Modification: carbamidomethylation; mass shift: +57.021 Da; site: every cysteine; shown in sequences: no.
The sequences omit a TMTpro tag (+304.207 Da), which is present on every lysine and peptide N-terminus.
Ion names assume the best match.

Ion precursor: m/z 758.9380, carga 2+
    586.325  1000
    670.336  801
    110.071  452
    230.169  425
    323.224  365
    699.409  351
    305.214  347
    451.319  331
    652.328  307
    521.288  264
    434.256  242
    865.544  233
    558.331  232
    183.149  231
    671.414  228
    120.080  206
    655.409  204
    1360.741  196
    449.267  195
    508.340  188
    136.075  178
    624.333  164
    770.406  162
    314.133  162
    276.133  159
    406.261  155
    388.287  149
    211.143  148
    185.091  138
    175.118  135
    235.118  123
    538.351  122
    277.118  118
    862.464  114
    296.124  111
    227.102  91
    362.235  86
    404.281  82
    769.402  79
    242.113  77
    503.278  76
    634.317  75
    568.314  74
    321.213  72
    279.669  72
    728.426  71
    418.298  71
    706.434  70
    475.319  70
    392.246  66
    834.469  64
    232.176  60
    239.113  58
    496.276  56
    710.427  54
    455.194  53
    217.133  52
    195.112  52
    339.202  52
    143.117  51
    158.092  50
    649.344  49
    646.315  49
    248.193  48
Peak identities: 451.32 [y1 +K] | 508.34 [y2 +G] | 655.41 [y3 +F] | 865.54 [y5 +PI] | 434.26 [b1 +E] | 521.29 [b2 +S] | 652.33 [b3 +M] | 862.46 [b5 +PI] | 503.28 [b2-H2O] | 634.32 [b3-H2O] | 406.26 [a1] | 624.33 [a3] | 834.47 [a5] | 120.08 [F immonium] | 305.21 [intact tag]
Peptide call: ESMPIFGK
Certainty: 0.99
Molecular formula: C57[13C]14H115N11[15N]4O18S | Error: -0.1 ppm | Backbone bonds with an ion: 6 of 7 | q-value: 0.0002 | Source protein: Cell surface hyaluronidase (Cemip2, Q5FWI3) | Measured neutral mass: 1515.861 Da

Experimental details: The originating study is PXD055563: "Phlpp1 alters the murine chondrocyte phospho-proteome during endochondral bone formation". Derived from Mus musculus. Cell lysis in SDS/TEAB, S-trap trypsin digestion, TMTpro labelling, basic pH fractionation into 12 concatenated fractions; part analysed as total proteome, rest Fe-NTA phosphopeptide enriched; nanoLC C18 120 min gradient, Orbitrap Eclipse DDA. Sample conditions: material: chondrocytes; extract: total protein (unenriched); fraction: 01. Digested with trypsin.